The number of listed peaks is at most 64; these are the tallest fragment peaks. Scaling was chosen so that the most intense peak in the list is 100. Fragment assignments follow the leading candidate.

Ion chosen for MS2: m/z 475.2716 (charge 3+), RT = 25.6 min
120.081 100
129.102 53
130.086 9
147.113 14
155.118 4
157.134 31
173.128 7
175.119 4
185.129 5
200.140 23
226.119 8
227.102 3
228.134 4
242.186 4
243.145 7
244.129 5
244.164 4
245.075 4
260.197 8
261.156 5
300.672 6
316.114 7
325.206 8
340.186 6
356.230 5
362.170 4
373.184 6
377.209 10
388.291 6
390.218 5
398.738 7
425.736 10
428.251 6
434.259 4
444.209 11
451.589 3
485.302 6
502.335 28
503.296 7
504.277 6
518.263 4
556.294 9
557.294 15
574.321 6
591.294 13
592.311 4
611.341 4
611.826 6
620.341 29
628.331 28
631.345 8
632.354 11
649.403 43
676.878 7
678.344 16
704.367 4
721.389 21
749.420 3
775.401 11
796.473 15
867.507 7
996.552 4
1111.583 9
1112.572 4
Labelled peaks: 147.11 = y1 | 260.20 = y2 | 388.29 = y3 | 502.34 = y4 | 649.40 = y5 | 325.21 = y5(2+) | 796.47 = y6 | 398.74 = y6(2+) | 867.51 = y7 | 434.26 = y7(2+) | 996.55 = y8 | 1111.58 = y9 | 556.29 = y9(2+) | 620.34 = y10(2+) | 676.88 = y11(2+) | 451.59 = y11(3+) | 185.13 = b2 | 428.25 = b4 | 557.29 = b5 | 628.33 = b6 | 775.40 = b7 | 129.10 = y1-18 | 130.09 = y1-17 | 242.19 = y2-18 | 611.34 = y10-18(2+) | 611.83 = y10-17(2+) | 157.13 = a2 | 243.15 = int(NK) | 244.13 = int(KD) | 245.08 = int(DE) | 316.11 = int(DEA) | 356.23 = int(NKL) | 444.21 = int(KDEA) | 503.30 = int(FNKL) | 120.08 = immonium F
Sequence: ALKDEAFFNKLK (99%)
Formula: C67H106N16O18
Calculated monoisotopic mass: 1422.7871 Da
Error: +4.1 ppm
Share of listed intensity explained: 71%
Species: Cellulophaga lytica
Neutral mass: 1422.793 Da

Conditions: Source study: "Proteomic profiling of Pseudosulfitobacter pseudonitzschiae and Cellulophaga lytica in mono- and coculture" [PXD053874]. Species listed for the study: Cellulophaga lytica and Pseudosulfitobacter pseudonitzschiae. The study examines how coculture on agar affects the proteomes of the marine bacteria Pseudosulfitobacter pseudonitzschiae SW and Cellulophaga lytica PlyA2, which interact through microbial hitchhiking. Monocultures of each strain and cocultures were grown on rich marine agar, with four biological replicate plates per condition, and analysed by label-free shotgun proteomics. Proteolysis was carried out with trypsin. Fragmentation: HCD; instrument: Orbitrap Exploris 480.